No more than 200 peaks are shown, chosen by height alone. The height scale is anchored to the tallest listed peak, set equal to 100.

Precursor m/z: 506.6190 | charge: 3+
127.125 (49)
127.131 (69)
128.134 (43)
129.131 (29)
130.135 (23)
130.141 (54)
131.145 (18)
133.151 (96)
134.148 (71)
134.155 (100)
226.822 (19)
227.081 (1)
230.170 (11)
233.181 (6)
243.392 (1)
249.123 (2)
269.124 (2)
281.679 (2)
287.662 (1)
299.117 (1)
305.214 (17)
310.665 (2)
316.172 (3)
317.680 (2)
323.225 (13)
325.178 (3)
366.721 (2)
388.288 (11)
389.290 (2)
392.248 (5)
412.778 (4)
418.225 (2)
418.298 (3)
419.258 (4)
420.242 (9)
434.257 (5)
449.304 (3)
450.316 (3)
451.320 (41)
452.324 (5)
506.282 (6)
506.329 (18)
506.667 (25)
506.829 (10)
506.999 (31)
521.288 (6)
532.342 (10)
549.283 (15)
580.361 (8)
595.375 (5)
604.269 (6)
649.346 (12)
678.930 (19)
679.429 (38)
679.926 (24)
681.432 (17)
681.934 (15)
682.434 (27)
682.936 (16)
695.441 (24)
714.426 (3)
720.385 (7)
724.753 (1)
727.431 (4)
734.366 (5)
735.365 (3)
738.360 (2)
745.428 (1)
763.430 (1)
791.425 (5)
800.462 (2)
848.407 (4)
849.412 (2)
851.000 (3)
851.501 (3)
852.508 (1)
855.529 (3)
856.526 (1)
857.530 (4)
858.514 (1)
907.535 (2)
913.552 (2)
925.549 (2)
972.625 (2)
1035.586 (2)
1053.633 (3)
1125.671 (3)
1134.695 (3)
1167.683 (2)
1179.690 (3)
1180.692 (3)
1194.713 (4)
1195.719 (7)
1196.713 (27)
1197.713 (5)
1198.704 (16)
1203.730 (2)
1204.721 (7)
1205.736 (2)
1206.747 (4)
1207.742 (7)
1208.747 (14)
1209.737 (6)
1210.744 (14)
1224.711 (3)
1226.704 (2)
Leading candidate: (tmtpro)-ESQAAFEK(tmtpro), probability 99%
PTMs: a TMTpro tag on the N-terminus and a TMTpro tag on K8
Formula: C55[13C]14H110N12[15N]4O21
Calculated mass: 1516.8383 Da
Error: -2.0 ppm
Organism: Bdellovibrio bacteriovorus
Neutral mass: 1516.835 Da
Stretches of unproven order: none
Identified fragments:
y1 451.320
y2 580.361
y3 727.431
b1 434.257
b2 521.288
b3 649.346
b4 720.385
b5 791.425
y2-H2O++ 281.679
y5-H2O 851.501
a5 763.430
tag ion 305.214
reporter ion 127.125
reporter ion 127.131
reporter ion 128.134
reporter ion 129.131
reporter ion 130.135
reporter ion 130.141
reporter ion 131.145
reporter ion 133.151
reporter ion 134.148
reporter ion 134.155
y1 M+1 452.324
y5-H2O M+1 852.508

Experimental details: Organism(s): Bdellovibrio bacteriovorus HD100. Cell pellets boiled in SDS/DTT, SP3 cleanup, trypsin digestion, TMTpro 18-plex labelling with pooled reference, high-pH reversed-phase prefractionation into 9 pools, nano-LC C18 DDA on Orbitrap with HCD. Digestion protease: trypsin. Mass spectrometer used: Orbitrap Fusion Lumos.